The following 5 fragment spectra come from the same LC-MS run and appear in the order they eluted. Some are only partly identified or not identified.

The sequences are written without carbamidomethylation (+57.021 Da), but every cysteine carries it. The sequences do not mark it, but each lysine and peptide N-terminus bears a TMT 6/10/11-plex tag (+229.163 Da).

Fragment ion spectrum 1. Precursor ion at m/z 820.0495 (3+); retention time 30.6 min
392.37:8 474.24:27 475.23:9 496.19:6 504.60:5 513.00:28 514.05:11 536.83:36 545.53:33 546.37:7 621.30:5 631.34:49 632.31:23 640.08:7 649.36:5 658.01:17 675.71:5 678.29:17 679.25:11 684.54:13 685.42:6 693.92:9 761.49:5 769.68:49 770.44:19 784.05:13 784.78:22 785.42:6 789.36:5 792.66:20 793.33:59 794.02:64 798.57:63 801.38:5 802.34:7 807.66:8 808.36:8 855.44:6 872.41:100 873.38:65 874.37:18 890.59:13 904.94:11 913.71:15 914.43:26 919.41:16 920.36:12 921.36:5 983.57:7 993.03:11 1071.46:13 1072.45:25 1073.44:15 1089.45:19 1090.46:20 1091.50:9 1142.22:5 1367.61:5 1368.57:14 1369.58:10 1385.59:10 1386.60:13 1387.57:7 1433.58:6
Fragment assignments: 474.24: y4; 621.30: y5; 678.29: y6; 919.41: y8; 1089.45: y10; 545.53: y10 2+; 794.02: y16 2+; 914.43: y19 2+; 631.34: b5; 801.38: b7; 872.41: b8; 993.03: b20 2+; 789.36: y7-NH3; 1071.46: y10-H2O; 1072.45: y10-NH3; 855.44: b8-NH3; 761.49: b16-H2O 2+; 632.31: b5 iso1; 873.38: b8 iso1; 920.36: y8 iso1; 1073.44: y10-NH3 iso1
Candidate: GDTGAP(ox)GAPGSQGAP(ox)GLQGM(ox)P(ox)GER, probability 0.40

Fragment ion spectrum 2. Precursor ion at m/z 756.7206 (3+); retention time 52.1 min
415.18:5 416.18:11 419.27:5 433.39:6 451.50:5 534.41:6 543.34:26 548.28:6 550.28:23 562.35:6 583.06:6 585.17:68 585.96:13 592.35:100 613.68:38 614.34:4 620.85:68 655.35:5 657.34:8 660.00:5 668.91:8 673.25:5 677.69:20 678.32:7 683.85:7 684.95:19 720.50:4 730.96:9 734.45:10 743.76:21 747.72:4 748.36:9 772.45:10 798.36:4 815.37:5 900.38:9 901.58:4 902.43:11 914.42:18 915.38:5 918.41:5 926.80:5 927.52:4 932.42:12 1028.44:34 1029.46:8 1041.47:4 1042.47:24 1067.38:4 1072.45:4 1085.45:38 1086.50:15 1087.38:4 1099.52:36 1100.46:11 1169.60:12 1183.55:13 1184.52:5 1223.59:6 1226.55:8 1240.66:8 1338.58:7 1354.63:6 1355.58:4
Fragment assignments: 562.35: y3; 748.36: y5; 932.42: y7; 1086.50: y9; 1183.55: y10; 592.35: y10 2+; 1240.66: y11; 620.85: y11 2+; 684.95: y12 2+; 720.50: y13 2+; 798.36: y15 2+; 926.80: y18 2+; 416.18: b2; 673.25: b5; 772.45: b6; 900.38: b8; 1028.44: b9; 1085.45: b10; 543.34: b10 2+; 668.91: b13 2+; 914.42: y7-H2O; 1223.59: y11-NH3; 655.35: b5-H2O; 901.58: b8 iso1; 1029.46: b9 iso1; 1087.38: y9 iso1; 1184.52: y10 iso1
Candidate: GEP(ox)GSVGAQGPPGPSGEEGK, probability 0.70

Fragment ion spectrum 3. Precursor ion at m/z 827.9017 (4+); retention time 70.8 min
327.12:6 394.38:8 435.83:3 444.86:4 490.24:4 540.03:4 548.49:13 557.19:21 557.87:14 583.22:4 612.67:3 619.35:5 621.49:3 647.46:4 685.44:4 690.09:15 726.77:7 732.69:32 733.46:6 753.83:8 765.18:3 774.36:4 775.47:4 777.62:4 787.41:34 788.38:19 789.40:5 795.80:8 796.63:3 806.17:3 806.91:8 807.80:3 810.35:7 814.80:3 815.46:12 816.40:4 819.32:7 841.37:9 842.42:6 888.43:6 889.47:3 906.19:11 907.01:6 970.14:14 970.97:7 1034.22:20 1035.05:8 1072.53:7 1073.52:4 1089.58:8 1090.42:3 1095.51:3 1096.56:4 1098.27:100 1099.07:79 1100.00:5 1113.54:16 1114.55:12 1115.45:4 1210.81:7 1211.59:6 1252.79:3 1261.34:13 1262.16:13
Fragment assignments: 490.24: y2; 619.35: y3; 690.09: y4; 787.41: y5; 888.43: y6; 1113.54: y8; 557.19: y8 2+; 906.19: b13 2+; 970.14: b14 2+; 1034.22: b15 2+; 1098.27: b16 2+; 1261.34: b19 2+; 1095.51: y8-H2O; 1096.56: y8-NH3; 1072.53: b7-NH3; 788.38: y5 iso1; 889.47: y6 iso1; 1073.52: b7-NH3 iso1; 1114.55: y8 iso1
Candidate: MQVDQEEPHTEEQQQQPQTPAENK picked at isotope +1, probability 0.55 / MQ(deam)VDQEEPHTEEQQQQPQTPAENK, probability 0.15 / MQVDQ(deam)EEPHTEEQQQQPQTPAENK, probability 0.10

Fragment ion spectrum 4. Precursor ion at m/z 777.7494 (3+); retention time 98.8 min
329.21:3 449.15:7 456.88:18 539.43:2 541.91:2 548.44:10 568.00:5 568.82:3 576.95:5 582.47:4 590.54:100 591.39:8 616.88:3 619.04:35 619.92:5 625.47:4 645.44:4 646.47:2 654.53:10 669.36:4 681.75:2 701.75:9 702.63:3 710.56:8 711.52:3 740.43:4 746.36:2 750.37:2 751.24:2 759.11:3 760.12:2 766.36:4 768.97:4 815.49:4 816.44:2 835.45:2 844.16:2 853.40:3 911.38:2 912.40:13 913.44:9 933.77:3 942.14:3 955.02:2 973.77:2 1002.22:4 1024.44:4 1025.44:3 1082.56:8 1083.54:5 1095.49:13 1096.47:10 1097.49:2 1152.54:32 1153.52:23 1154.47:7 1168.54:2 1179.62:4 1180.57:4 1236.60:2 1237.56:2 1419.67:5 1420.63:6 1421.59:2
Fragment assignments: nothing assigned
Candidate: no confident match

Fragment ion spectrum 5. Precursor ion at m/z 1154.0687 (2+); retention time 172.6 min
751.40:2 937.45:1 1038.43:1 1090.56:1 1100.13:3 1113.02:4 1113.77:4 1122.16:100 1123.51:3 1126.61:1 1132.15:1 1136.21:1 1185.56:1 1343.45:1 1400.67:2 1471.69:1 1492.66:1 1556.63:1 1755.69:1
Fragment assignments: 751.40: y6; 937.45: y8; 1400.67: y13; 1556.63: b12
Candidate: LQW(diox)M(ox)AGGTFTGEALQYTR, probability 0.40

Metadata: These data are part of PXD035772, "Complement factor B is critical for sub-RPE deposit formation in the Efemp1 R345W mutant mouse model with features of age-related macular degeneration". Source species: Mus musculus. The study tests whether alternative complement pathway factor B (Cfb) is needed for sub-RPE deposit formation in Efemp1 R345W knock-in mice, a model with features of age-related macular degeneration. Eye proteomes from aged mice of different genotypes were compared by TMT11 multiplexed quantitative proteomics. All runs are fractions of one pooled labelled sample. Proteins were subjected to digestion with trypsin. Acquisition details: instrument Orbitrap Fusion Lumos, fragmentation CID. Fragment m/z values are accurate only to about 0.5.